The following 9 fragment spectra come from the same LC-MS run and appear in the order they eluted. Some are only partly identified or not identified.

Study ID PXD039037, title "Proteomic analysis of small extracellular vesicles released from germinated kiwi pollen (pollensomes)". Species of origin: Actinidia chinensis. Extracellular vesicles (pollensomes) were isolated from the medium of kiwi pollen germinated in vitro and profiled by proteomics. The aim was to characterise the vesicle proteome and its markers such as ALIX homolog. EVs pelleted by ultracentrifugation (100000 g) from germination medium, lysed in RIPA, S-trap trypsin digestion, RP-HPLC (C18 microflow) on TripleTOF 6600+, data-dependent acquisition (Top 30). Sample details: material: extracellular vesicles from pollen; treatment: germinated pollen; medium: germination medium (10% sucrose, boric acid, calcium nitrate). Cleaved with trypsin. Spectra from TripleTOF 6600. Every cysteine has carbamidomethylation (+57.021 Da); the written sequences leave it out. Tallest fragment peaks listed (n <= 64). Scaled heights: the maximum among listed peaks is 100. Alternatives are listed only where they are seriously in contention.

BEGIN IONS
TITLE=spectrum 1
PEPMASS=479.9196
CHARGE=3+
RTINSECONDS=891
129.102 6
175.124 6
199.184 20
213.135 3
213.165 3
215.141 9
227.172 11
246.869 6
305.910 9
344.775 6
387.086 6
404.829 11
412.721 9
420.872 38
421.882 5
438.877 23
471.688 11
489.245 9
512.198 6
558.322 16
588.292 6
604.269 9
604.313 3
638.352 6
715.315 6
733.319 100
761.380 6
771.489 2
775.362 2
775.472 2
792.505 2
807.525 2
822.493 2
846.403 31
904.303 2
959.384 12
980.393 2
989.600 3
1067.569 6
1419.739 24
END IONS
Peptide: unknown

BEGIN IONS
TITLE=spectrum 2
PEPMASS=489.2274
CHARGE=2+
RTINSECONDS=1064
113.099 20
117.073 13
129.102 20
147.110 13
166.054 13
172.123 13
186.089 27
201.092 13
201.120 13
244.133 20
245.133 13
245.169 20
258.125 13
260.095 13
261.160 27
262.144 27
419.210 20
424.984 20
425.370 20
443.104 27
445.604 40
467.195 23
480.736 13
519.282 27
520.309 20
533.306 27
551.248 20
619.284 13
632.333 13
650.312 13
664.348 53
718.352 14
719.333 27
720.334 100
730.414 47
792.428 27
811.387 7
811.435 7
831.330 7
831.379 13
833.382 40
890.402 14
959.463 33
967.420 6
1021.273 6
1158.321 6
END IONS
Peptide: SGDDLEVDK (80%)
Fragment annotation: 129.102 (y1-H2O+), 147.110 (y1+), 718.352 (y6+), 831.330 (b8+), 833.382 (y7+), 890.402 (y8+)

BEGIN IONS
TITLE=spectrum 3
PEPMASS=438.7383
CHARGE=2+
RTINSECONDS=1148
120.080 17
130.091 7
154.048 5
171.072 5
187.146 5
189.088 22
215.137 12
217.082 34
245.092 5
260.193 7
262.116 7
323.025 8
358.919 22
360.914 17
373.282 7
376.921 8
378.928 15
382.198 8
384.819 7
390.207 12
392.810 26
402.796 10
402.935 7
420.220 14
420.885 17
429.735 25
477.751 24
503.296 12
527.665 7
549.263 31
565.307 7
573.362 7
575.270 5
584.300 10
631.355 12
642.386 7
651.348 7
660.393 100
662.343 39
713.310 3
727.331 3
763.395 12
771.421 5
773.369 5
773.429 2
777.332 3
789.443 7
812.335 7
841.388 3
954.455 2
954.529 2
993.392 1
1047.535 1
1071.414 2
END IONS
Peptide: SESEAIIK (85%)
Theoretical neutral mass: 875.4600 Da | Cleavages seen: 5 of 7 | Stretches of unproven order: E4-A5, I7-K8
Fragment annotation: 189.088 (a2+), 217.082 (b2+), 260.193 (y2+), 373.282 (y3+), 429.735 (parent-H2O++), 573.362 (y5+), 642.386 (y6-H2O+), 660.393 (y6+), 771.421 (y7-H2O+), 789.443 (y7+)

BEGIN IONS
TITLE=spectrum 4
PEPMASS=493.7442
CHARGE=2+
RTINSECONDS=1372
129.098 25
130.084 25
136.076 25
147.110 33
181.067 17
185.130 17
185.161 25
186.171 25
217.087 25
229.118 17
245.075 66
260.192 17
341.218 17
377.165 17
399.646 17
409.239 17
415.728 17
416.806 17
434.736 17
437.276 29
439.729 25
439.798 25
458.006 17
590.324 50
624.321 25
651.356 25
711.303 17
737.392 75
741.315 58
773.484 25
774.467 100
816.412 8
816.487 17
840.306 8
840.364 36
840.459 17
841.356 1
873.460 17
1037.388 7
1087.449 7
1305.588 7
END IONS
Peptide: none found

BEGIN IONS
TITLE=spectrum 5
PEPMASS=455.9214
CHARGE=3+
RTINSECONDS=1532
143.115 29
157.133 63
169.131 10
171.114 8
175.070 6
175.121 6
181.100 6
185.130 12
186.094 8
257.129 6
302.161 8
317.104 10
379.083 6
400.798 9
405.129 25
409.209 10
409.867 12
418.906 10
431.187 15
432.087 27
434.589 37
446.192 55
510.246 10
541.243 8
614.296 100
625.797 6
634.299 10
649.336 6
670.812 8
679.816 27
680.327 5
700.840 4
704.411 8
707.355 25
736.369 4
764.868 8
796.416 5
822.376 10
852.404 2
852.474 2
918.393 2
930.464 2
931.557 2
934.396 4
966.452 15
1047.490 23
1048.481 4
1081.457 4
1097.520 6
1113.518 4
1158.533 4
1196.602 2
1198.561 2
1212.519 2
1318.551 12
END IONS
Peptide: unassigned

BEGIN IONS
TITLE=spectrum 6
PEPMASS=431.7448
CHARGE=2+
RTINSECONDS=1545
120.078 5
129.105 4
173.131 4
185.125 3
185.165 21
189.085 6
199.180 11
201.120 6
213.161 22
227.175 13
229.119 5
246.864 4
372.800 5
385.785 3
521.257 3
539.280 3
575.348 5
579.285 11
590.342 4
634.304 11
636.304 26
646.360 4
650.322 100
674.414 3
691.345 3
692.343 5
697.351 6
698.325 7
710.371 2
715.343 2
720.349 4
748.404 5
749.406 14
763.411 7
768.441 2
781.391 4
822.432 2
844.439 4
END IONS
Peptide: not identified

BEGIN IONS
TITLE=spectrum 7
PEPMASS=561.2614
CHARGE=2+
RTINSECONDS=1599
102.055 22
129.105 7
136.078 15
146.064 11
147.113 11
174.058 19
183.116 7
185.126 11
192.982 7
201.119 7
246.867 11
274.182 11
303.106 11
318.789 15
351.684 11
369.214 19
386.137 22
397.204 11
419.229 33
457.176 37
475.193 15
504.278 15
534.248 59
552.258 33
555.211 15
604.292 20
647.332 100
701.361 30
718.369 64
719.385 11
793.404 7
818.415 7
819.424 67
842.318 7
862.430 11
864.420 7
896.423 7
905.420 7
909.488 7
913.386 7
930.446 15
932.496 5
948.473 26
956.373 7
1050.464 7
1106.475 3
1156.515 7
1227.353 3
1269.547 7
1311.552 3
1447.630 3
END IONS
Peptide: unknown

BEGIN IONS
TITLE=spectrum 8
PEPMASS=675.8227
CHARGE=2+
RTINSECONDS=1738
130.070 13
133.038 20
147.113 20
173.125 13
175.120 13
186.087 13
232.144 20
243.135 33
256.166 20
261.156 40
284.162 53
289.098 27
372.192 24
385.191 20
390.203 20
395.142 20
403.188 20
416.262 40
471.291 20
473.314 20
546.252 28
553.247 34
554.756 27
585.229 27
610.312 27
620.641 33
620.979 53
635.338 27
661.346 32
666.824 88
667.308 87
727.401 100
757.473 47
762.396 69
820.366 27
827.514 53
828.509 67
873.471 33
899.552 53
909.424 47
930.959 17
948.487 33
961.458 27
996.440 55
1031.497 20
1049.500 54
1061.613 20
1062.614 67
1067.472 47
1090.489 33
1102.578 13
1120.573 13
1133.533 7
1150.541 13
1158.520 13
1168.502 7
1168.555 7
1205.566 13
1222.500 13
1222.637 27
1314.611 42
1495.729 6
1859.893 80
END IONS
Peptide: ETATWTQGMIGR (80%)
Fragment annotation: 175.120 (y1+), 232.144 (y2+), 403.188 (b4+), 661.346 (y6+), 666.824 (parent-H2O++), 667.308 (parent-NH3++), 762.396 (y7+), 948.487 (y8+), 1031.497 (y9-H2O+), 1049.500 (y9+), 1102.578 (y10-H2O+), 1120.573 (y10+), 1158.520 (b11-H2O+)

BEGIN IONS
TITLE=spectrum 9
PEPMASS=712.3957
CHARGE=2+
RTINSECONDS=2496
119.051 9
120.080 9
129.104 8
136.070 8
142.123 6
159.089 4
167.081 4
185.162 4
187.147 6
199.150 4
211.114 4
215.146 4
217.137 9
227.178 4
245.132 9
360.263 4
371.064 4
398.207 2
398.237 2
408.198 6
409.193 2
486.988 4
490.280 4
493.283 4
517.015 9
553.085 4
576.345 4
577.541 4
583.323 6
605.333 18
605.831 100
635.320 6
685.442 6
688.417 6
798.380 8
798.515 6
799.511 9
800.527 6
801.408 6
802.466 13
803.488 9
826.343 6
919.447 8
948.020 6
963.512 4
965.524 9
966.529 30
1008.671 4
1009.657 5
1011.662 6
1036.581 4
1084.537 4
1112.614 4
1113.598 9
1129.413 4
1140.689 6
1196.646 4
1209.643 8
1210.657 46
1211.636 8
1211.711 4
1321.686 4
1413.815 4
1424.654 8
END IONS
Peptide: LTPFYNITDVLK (85%)
Theoretical neutral mass: 1422.7759 Da | Cleavages seen: 5 of 11 | Stretches of unproven order: L1-T2, I7-K12
Fragment annotation: 120.080 (imm(F)), 187.147 (a2+), 605.333 (y10++), 688.417 (y6+), 802.466 (y7+), 965.524 (y8+), 1112.614 (y9+), 1209.643 (y10+)